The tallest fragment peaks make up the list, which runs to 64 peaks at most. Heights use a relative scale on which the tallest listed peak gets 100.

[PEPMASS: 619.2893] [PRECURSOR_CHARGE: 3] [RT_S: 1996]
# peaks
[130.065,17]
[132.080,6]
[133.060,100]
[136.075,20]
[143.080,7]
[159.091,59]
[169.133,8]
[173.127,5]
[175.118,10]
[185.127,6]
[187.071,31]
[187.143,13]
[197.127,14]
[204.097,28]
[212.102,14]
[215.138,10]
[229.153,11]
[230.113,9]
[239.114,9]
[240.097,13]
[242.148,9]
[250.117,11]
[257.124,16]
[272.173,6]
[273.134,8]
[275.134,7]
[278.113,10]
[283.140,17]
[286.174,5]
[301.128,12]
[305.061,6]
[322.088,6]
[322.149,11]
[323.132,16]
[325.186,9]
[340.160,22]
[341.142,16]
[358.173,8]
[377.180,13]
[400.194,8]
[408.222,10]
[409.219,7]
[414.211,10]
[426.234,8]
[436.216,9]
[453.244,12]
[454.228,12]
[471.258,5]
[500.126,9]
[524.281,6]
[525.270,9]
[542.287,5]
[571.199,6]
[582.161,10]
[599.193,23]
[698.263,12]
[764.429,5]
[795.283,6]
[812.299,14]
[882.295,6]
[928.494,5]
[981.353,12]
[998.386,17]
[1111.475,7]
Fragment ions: y1 (133.060) | y2 (204.097) | y3 (275.134) | b2 (322.088) | b4 (599.193) | b5 (698.263) | b6 (812.299) | b7 (998.386) | b8 (1111.475) | y2-NH3 (187.071) | y3-H2O (257.124) | y5-H2O (471.258) | b4-NH3 (582.161) | b6-NH3 (795.283) | b7-NH3 (981.353) | a4 (571.199) | internal-AA (143.080) | internal-IA (185.127) | internal-TI-CO (187.143) | internal-TI-H2O (197.127) | internal-QT-H2O (212.102) | internal-TI (215.138) | internal-QT (230.113) | internal-IQ (242.148) | internal-NY-CO (250.117) | internal-NW-CO (273.134) | internal-NY (278.113) | internal-TIA (286.174) | internal-NW (301.128) | internal-QQT-H2O (340.160) | internal-QQT (358.173) | internal-NYV (377.180) | internal-VNW (400.194) | internal-NWI (414.211) | internal-C[Cysteinyl]NY (500.126) | immonium Y (136.075) | immonium W (159.091)
Call: VC[Cysteinyl]NYVNWIQQTIAAN
Est. probability: 90%
Modified residues: cysteinylation on C2 | Chemical formula: C80H122N22O25S2 | Calculated mass: 1854.8393 Da | Mass error: +3.7 ppm | Share of listed intensity explained: 69% | Cleavages seen: 9 of 14 | Protein match: Trypsin (P00761) | Position in protein: 217-231 | Order taken from the database: V1-C2, N3-Y4, Q9-I12

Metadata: Taxonomy: Mus musculus. Sample details: strain: C57BL/6; material: liver; health: healthy adult male; extract: tryptic and Lys-C peptides; mix: light and heavy dimethyl-labelled liver digest 1:1. Digestion of the proteins employed trypsin. Spectrometer: Q Exactive.